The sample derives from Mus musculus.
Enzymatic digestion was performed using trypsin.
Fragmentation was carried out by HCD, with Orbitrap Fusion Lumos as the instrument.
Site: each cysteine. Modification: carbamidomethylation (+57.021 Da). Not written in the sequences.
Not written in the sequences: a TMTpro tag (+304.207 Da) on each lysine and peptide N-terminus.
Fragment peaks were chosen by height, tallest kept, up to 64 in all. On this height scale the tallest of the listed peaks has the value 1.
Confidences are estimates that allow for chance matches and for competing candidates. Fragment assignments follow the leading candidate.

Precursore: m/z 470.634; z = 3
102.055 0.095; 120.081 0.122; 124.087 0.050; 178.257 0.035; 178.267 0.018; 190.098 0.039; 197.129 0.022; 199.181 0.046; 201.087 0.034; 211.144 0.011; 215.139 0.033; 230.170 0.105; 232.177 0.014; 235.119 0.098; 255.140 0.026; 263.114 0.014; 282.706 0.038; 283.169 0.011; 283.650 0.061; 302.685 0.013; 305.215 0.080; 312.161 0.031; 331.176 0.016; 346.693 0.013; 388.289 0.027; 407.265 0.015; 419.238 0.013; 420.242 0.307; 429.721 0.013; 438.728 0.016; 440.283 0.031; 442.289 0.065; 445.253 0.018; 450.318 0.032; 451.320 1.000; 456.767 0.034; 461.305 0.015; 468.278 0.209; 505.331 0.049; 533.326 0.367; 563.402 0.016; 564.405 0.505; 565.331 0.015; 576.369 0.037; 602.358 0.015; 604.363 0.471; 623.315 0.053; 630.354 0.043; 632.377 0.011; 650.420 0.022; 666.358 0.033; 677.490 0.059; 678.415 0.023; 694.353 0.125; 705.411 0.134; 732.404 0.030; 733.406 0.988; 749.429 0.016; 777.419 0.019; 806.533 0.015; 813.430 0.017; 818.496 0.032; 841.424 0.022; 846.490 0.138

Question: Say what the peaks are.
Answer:
- 451.320: y1 +K
- 564.405: y2 +I
- 282.706: y2^2
- 677.490: y3 +I
- 806.533: y4 +E
- 420.242: b1 +D
- 533.326: b2 +I
- 604.363: b3 +A
- 733.406: b4 +E
- 846.490: b5 +I
- 505.331: a2
- 576.369: a3
- 705.411: a4
- 818.496: a5
- 201.087: internal-AE
- 102.055: immonium E
- 305.215: cleaved tag

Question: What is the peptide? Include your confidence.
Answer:
1) DIAEIIK, 0.95

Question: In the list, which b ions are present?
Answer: b1, b2, b3, b4 and b5.